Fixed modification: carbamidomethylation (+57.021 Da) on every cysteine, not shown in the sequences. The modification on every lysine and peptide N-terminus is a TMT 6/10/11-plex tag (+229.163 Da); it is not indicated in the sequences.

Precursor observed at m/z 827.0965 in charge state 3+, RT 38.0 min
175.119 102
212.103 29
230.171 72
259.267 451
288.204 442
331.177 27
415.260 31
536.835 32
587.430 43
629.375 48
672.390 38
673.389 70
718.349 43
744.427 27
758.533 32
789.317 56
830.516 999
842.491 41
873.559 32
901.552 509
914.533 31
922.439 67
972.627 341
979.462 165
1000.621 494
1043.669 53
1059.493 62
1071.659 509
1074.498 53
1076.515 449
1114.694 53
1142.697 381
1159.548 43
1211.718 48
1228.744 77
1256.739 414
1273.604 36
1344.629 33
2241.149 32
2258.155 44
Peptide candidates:
1. KQDAVAANM[+15.9949]PGGFSNNDIR, 0.99
Modifications: oxidation on M9
Molecular formula: C99[13C]8H173N29[15N]2O34S
Monoisotopic mass: 2478.2691 Da
Share of listed intensity explained: 83%
Bond coverage: 13 of 18
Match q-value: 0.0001
Protein match: Spore cortex-lytic enzyme (sleB, P50739)
Protein's organism: Bacillus subtilis
Precursor neutral mass: 2478.268 Da
Matched peaks: 175.12 y1, 212.10 internal-PGG, 230.17 cleaved tag, 288.20 y2, 587.43 b1, 718.35 y6, 830.52 b3, 873.56 a4, 901.55 b4, 922.44 y8, 972.63 a5, 979.46 y9, 1000.62 b5, 1043.67 a6, 1059.49 y10-NH3, 1071.66 b6, 1076.52 y10, 1114.69 a7, 1142.70 b7, 1159.55 y11-CH4SO, 1228.74 a8, 1256.74 b8, 1344.63 y13-CH4SO

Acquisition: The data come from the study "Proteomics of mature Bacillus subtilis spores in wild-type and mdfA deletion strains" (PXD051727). Source organism: Bacillus subtilis PY79. Conditions of this sample: strain: PY79; material: mature spores; extract: high pH reversed-phase peptide fraction; fraction: 4. The digestion used trypsin. Data were collected on Orbitrap Fusion.